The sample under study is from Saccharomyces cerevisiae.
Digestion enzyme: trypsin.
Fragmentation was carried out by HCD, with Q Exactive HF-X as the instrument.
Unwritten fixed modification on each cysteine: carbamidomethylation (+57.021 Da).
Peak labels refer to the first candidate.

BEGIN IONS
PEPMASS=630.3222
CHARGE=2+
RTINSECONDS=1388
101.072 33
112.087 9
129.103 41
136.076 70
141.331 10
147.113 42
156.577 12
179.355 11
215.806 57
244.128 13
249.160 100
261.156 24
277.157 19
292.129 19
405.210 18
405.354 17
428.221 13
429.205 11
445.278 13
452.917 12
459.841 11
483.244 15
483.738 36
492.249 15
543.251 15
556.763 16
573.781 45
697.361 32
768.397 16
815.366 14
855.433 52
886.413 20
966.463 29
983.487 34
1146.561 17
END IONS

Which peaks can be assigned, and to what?
101.072 [immonium Q], 129.103 [y1-H2O], 136.076 [immonium Y], 147.113 [y1], 244.128 [y2-NH3], 249.160 [a2], 261.156 [y2], 277.157 [b2], 292.129 [int YQ], 405.210 [b3], 428.221 [y8²⁺], 445.278 [y4], 483.244 [y9-H2O²⁺], 483.738 [y9-NH3²⁺], 492.249 [b4], 573.781 [y10²⁺], 697.361 [y6], 768.397 [y7], 815.366 [b7], 855.433 [y8], 886.413 [b8], 966.463 [y9-NH3], 983.487 [y9], 1146.561 [y10]

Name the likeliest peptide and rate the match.
#1 IYQSAHDAINK [very strong, 99%]

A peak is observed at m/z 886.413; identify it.
Ion b8 is the peak at m/z 886.413: the first 8 residues (IYQSAHDA), charge 1+.

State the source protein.
Long chain fatty acyl-CoA synthetase (FAA1, A6ZPF1), residues 217 to 227.

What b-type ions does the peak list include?
b2, b3, b4, b7 and b8.

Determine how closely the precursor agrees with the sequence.
The mass error is -0.6 ppm, as the calculated m/z is 630.3226.